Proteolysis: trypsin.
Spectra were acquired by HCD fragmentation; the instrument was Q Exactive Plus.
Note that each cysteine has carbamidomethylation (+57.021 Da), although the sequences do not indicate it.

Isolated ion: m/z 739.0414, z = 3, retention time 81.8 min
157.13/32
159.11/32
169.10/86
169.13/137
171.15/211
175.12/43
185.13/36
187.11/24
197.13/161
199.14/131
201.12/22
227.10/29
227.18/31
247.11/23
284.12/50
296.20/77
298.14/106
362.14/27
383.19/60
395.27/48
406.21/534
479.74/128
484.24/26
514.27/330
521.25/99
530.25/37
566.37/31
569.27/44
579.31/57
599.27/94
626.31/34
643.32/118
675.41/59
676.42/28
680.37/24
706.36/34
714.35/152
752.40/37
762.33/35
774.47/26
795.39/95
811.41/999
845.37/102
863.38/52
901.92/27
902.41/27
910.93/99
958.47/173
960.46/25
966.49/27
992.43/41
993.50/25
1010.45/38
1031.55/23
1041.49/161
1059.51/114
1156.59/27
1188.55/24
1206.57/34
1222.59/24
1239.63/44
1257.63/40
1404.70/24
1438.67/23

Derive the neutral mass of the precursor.
2214.102 Da. Working: subtract the proton mass 1.00728 from the m/z, then multiply by 3.

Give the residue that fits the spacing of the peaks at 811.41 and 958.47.
Peak-to-peak difference 147.06; matches phenylalanine (F), residue mass 147.07.

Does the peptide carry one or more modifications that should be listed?
Negative.

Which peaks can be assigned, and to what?
y1 175.12, y4 514.27, y5 643.32, y6 714.35, y7 811.41, y7^2 406.21, y8 958.47, y8^2 479.74, y9 1059.51, y10 1222.59, y12 1438.67, y16^2 910.93, y17^2 960.46, b2 199.14, b3 296.20, b4 395.27, b11 1156.59, b12 1257.63, b13 1404.70, y16-H2O^2 901.92, y16-NH3^2 902.41, b12-H2O 1239.63, a2 171.15, int. PA 169.10, int. VP-CO 169.13, int. VP 197.13, int. VT 201.12, int. EP 227.10, int. PGE 284.12, int. PAE 298.14, int. VPGE 383.19, int. PGEVT 484.24, int. PVPGEV 579.31, int. PGEVTD 599.27

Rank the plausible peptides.
VVPVPGEVTDYTFPAEPNQR [0.99]

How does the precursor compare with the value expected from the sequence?
The theoretical m/z is 739.0392, which gives an error of +3.0 ppm.

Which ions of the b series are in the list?
b2, b3, b4, b11, b12 and b13.